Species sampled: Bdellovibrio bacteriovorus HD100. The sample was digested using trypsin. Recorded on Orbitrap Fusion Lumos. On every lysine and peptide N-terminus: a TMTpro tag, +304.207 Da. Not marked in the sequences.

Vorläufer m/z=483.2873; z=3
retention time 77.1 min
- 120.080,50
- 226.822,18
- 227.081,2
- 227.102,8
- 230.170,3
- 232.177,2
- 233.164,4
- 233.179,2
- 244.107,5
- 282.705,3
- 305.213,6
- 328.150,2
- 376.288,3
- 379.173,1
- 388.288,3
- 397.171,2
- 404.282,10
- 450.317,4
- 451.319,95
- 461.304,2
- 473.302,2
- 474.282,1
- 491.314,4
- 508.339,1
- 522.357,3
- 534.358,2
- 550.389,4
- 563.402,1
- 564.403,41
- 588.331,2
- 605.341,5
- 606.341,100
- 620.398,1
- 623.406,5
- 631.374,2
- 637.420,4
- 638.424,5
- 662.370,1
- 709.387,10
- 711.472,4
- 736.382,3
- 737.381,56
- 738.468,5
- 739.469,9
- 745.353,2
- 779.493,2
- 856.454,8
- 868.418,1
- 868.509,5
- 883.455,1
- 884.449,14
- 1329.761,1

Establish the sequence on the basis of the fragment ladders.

Given a precursor m/z of 483.2873 and a charge of 3+, the neutral mass equals 1446.840 Da.

Beginning at water plus a proton (19.018), read the y ions from the C-terminus:
y1 451.319: +432.301 = K(+304.21)
y2 564.403: +113.084 = L/I
y3 711.472: +147.069 = F
Step from the final y ion to the whole peptide (MH+): 736.38 = a stretch of undetermined residues

b series (read from the N-terminus; start 1.007, a proton):
b1 404.282: +403.275 = V with the terminal +304.21
b2 491.314: +87.032 = S
b3 606.341: +115.027 = D
b4 737.381: +131.040 = M
b5 884.449: +147.068 = F
MH+ minus water minus the last b ion: 545.39 = a gap consistent with K(+304.21) + L/I

This spectrum was matched to VSDMFLK, which has a computed mass of 1446.840 Da. The mass differences alone cannot distinguish L from I.

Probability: 98%
Assignments: 120.08: immonium F; 282.71: y2++; 305.21: whole tag; 376.29: a1; 404.28: b1; 451.32: y1; 473.30: b2-H2O; 491.31: b2; 564.40: y2; 588.33: b3-H2O; 606.34: b3; 709.39: a4; 711.47: y3; 737.38: b4; 856.45: a5; 884.45: b5